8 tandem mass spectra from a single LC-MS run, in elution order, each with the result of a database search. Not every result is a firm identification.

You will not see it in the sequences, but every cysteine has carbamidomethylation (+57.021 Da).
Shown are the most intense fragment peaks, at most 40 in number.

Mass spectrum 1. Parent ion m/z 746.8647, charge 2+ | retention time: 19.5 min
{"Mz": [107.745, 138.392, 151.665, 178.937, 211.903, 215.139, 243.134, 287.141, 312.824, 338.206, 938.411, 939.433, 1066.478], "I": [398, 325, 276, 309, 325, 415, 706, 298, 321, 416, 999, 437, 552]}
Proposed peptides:
* EILAQGTGSSEASSR (confidence 0.60)
* other (confidence 0.40)
Fragment ions:
- y10, 938.411
- y11, 1066.478
- b2, 243.134
- b3-H2O, 338.206
- a2, 215.139

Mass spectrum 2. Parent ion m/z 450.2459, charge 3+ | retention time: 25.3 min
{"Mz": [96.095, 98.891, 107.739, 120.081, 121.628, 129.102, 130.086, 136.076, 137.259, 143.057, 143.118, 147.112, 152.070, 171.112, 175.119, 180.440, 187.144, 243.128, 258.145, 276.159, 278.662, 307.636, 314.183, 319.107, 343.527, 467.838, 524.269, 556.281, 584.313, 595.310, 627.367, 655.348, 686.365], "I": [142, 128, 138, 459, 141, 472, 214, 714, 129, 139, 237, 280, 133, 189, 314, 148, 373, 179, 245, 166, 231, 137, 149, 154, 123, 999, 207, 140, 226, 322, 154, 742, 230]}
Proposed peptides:
* VNRDVAVATFEK (confidence 0.99)
PTMs: none; Precursor mass error: +0.9 ppm; Share of listed intensity explained: 40%; Protein's organism: Aspergillus brasiliensis
Fragment ions:
- y1, 147.112
- y2, 276.159
- y4, 524.269
- y5, 595.310
- b4(2+), 243.128
- b5, 584.313
- b6, 655.348
- y1-H2O, 129.102
- y1-NH3, 130.086
- y2-H2O, 258.145
- F immonium, 120.081

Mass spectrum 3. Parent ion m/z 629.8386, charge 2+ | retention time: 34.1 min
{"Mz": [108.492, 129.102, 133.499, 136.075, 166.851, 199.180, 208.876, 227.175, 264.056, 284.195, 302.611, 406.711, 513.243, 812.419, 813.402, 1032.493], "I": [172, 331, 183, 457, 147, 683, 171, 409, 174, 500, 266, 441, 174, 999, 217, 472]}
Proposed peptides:
* LLGYPNHAAFR (confidence 0.90)
PTMs: none; Precursor mass error: +0.6 ppm; Share of listed intensity explained: 68%; Protein's organism: Aspergillus brasiliensis
Fragment ions:
- y7, 812.419
- y7(2+), 406.711
- y9, 1032.493
- b2, 227.175
- b3, 284.195
- a2, 199.180
- Y immonium, 136.075

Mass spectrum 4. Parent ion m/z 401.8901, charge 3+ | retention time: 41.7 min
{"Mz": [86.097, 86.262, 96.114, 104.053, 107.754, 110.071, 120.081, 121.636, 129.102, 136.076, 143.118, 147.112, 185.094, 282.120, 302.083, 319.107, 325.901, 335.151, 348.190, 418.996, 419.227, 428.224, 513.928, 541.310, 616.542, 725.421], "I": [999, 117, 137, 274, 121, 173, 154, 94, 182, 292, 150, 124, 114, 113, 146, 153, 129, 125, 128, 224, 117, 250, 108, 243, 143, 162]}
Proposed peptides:
* MAYIAIIGSHK (confidence 0.90)
PTMs: none; Precursor mass error: +0.3 ppm; Share of listed intensity explained: 61%; Protein's organism: Aspergillus brasiliensis
Fragment ions:
- y1, 147.112
- y4, 428.224
- y5, 541.310
- y7, 725.421
- y1-H2O, 129.102
- internal GSH, 282.120
- internal AYI, 348.190
- internal AYIA, 419.227
- L/I immonium, 86.097
- M immonium, 104.053
- H immonium, 110.071
- Y immonium, 136.076

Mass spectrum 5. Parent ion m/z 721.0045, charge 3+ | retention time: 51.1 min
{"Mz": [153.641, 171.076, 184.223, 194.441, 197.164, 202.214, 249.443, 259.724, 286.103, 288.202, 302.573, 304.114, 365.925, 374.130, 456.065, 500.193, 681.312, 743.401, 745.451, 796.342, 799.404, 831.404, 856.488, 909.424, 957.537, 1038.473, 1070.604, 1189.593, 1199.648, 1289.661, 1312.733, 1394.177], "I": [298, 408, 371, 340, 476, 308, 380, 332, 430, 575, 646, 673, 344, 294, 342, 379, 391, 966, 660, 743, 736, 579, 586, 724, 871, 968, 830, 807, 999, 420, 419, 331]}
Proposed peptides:
* SPDEAPM(+15.99)EVDDDVTDLKLR (confidence 0.60)
* other (confidence 0.40)
Fragment ions:
- y2, 288.202
- y6, 745.451
- y10, 1189.593
- y14(2+), 831.404
- b5, 500.193
- y14-CH4SO(2+), 799.404
Probable second peptide in the scan: STDVEIDYDDIR/2 at m/z 720.83, with b3 304.114, y5 681.312, y6 796.342, y7 909.424, y8 1038.473

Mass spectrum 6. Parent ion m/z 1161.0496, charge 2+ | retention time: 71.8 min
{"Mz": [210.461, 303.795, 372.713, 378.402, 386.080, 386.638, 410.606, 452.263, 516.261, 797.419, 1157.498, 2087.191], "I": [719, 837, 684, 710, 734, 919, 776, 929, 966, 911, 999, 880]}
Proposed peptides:
* TNCADNTSLGEFTLAPIPPM(+15.99)R (confidence 0.60)
* other (confidence 0.40)
Fragment ions:
- y4, 516.261
- y7, 797.419
- y4-CH4SO, 452.263

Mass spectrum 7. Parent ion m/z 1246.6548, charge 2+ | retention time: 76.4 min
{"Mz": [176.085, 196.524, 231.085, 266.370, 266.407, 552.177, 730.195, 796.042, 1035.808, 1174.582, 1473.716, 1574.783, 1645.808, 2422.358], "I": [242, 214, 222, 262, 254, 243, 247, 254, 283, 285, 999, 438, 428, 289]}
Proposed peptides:
* FLTTVATLATPTSVDSNVLTGNNR (confidence 0.60)
* other (confidence 0.40)
Fragment ions:
- y14, 1473.716
- y15, 1574.783
- y16, 1645.808

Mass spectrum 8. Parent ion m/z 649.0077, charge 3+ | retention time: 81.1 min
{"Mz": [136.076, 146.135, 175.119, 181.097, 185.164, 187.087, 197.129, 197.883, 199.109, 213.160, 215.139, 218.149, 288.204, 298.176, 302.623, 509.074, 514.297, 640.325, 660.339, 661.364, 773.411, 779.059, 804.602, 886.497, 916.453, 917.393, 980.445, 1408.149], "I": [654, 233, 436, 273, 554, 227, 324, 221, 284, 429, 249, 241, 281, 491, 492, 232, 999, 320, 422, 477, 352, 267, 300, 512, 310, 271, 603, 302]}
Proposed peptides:
* IVPTVVDQLGDM(+15.99)FPELR (confidence 0.90)
PTMs: oxidation on M12; Precursor mass error: -0.7 ppm; Share of listed intensity explained: 46%; Protein's organism: Aspergillus brasiliensis
Fragment ions:
- y1, 175.119
- y2, 288.204
- y4, 514.297
- y5, 661.364
- y8, 980.445
- y16(2+), 916.453
- b2, 213.160
- a2, 185.164
- internal VPT, 298.176
- internal PTVVDQ, 640.325

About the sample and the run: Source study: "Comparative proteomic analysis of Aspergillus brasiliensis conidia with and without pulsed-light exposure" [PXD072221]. The origin of the sample is Aspergillus brasiliensis CBS 101740. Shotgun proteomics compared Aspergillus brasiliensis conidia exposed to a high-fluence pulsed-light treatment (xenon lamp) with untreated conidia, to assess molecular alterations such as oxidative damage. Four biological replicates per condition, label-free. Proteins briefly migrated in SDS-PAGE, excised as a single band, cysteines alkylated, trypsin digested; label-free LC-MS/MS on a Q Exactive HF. Recorded for this sample: strain: CBS 101740; material: conidia; treatment: untreated control; dose: 0 J/cm2. The digest was prepared with trypsin. Which instrument? Q Exactive HF.